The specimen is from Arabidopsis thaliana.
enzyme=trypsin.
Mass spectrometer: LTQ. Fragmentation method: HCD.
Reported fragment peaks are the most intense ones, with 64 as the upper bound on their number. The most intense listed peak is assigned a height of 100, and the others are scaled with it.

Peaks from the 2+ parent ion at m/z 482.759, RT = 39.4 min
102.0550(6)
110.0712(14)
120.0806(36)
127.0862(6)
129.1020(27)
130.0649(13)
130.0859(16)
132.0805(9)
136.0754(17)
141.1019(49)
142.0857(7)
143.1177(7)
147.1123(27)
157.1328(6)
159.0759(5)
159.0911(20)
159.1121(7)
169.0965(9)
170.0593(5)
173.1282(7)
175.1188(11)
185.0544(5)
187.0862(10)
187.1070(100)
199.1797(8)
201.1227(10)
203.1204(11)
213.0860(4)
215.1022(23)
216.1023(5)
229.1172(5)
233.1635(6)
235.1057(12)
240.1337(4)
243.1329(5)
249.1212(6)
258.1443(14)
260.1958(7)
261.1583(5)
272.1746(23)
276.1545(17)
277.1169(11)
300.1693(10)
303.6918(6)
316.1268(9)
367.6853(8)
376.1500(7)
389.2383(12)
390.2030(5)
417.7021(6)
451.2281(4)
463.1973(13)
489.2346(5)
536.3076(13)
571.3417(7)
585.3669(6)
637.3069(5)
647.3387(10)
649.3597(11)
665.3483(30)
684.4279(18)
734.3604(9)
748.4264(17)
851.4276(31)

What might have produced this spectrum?
IWEFIEK (confidence 99%)

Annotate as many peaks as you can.
* 102.0550 = imm(E)
* 120.0806 = imm(F)
* 129.1020 = y1-H2O
* 130.0859 = y1-NH3
* 147.1123 = y1
* 159.0911 = imm(W)
* 258.1443 = y2-H2O
* 272.1746 = a2
* 276.1545 = y2
* 300.1693 = b2
* 389.2383 = y3
* 390.2030 = int. EFI
* 417.7021 = y6-NH3++
* 463.1973 = int. WEF
* 536.3076 = y4
* 647.3387 = y5-H2O
* 665.3483 = y5
* 851.4276 = y6

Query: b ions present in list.
b2.

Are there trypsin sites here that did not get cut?
No missed cleavages.

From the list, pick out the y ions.
y1, y2, y3, y4, y5 and y6.

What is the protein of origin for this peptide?
Dipeptidyl peptidase IV-like protein (MOP9.8, Q9FNF6), residues 738 to 744 (not unique: other genes encoding it, 3).